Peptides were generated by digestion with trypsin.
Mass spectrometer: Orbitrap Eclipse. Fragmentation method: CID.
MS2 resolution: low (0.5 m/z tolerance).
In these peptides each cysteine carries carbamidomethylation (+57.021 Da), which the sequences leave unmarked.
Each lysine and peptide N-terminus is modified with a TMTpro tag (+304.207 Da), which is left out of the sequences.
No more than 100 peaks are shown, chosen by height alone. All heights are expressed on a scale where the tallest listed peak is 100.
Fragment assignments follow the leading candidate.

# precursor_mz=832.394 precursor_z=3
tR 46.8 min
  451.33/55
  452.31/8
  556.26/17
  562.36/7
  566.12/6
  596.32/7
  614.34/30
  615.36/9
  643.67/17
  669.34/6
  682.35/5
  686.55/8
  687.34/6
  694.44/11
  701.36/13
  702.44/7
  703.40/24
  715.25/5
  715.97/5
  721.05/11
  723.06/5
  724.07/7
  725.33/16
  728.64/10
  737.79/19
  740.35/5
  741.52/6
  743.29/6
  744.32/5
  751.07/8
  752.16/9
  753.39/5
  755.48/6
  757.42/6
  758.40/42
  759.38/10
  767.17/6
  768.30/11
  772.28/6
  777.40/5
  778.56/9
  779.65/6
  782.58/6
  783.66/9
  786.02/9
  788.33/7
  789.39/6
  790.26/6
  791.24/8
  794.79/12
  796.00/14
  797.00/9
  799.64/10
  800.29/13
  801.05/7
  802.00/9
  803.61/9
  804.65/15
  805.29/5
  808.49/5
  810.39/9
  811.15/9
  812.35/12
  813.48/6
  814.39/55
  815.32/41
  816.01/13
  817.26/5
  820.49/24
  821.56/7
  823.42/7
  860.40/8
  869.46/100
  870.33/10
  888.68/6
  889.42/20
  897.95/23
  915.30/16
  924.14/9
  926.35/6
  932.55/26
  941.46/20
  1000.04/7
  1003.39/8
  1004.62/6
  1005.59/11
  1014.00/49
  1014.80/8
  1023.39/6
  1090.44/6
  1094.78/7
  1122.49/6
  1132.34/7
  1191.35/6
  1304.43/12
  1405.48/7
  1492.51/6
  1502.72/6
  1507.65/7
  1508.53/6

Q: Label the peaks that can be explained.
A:
* 451.33 = y1
* 614.34 = y2
* 701.36 = y3
* 758.40 = y4
* 889.42 = y5
* 1003.39 = y6
* 1090.44 = y7
* 682.35 = y10 2+
* 791.24 = y12 2+
* 915.30 = b6
* 1304.43 = b10
* 1405.48 = b11
* 703.40 = b11 2+
* 1492.51 = b12
* 869.46 = b14 2+
* 897.95 = b15 2+
* 941.46 = b16 2+
* 740.35 = y4-H2O
* 694.44 = b11-H2O 2+
* 737.79 = b12-H2O 2+
* 794.79 = b13-H2O 2+
* 932.55 = b16-H2O 2+
* 1014.00 = b17-H2O 2+
* 452.31 = y1 iso1
* 615.36 = y2 iso1
* 702.44 = y3 iso1
* 759.38 = y4 iso1

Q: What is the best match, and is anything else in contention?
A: SDSGTYGCTATSNMGSYK (prob. 0.99)

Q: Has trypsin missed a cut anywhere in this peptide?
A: Missed sites: 0.

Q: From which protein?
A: Cell adhesion molecule 3 (CADM3, Q8N126), residues 292 to 309.

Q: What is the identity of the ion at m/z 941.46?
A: The m/z 941.46 peak is b16 2+, meaning the first 16 residues (SDSGTYGCTATSNMGS), charge 2+.

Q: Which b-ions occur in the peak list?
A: b6, b10, b11, b12, b14, b15 and b16.